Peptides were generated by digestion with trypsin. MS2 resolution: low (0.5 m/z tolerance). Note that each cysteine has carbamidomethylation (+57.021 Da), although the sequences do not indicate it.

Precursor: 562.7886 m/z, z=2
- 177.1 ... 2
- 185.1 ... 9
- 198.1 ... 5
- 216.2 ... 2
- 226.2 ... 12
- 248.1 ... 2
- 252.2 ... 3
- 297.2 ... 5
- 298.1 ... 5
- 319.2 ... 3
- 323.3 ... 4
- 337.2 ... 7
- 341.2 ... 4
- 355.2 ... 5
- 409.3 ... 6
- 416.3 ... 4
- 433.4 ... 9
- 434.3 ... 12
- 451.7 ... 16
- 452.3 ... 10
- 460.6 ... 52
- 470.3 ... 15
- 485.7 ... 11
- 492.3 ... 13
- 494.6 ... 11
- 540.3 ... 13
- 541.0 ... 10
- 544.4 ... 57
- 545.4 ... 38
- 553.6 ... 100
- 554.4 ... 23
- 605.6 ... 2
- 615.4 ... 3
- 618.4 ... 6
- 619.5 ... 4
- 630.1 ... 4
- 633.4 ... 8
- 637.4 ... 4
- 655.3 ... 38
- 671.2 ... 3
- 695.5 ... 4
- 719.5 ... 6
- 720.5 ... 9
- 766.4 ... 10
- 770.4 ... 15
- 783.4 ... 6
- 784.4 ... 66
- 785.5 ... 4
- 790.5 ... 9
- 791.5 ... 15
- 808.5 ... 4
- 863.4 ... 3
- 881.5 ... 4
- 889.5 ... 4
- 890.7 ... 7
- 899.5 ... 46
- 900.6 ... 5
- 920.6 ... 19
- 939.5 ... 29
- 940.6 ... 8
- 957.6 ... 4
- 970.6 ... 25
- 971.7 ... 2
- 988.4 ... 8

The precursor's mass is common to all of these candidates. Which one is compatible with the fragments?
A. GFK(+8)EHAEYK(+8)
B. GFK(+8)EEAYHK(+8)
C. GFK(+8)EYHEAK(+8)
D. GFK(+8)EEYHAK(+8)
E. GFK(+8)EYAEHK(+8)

GFK(+8)EYHEAK(+8), candidate C.

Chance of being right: 0.99
Ion assignments: a_2 (177.1), y_2 (226.2), b_3-H2O (323.3), y_3-H2O (337.2), b_3 (341.2), y_3 (355.2), b_4-H2O (452.3), y_7^2 (460.6), b_4 (470.3), y_4 (492.3), precursor-H2O^2 (553.6), b_5-H2O (615.4), b_5 (633.4), y_5-H2O (637.4), y_5 (655.3), y_6-H2O (766.4), b_6 (770.4), y_6 (784.4), y_6+i (785.5), b_7-H2O (881.5), b_7 (899.5), b_7+i (900.6), y_7 (920.6), b_8 (970.6), b_8+i (971.7)